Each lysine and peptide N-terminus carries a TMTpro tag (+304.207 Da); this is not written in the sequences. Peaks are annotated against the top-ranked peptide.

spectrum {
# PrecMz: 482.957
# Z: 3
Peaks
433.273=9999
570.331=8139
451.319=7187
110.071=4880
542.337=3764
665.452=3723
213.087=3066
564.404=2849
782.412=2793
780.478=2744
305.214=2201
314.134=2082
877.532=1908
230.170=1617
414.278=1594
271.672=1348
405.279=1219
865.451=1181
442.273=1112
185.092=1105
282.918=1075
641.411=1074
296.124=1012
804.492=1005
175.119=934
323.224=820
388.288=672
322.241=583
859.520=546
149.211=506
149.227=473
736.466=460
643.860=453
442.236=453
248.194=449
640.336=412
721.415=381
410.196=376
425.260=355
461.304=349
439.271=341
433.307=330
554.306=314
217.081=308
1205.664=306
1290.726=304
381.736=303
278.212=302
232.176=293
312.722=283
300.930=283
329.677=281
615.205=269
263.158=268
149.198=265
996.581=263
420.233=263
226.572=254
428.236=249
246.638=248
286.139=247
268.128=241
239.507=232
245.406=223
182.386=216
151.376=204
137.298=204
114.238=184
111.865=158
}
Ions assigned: 110.071 (H immonium), 185.092 (PD-CO internal), 213.087 (PD internal), 217.081 (DT internal), 296.124 (PDT-H2O internal), 305.214 (cleaved tag), 314.134 (PDT internal), 381.736 (y4-H2O^2), 405.279 (a1), 433.273 (b1), 433.307 (y1-H2O), 439.271 (y5^2), 442.236 (b5^2), 451.319 (y1), 542.337 (a2), 564.404 (y2), 570.331 (b2), 665.452 (y3), 780.478 (y4), 782.412 (b4), 859.520 (y5-H2O), 865.451 (b5-H2O), 877.532 (y5), 996.581 (y6-H2O)
Sequence: QHPDTLK (confidence 50%) or QHPDTIK (confidence 50%)
Observed mass: 1445.849 Da

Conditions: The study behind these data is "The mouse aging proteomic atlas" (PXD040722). Sample organism: Mus musculus. The sample: strain: C57BL/6J; genotype: wild type; mixed in run: ages 6, 15, 24 and 30 months. Protease for the digest: trypsin. Instrument: Orbitrap Fusion Lumos.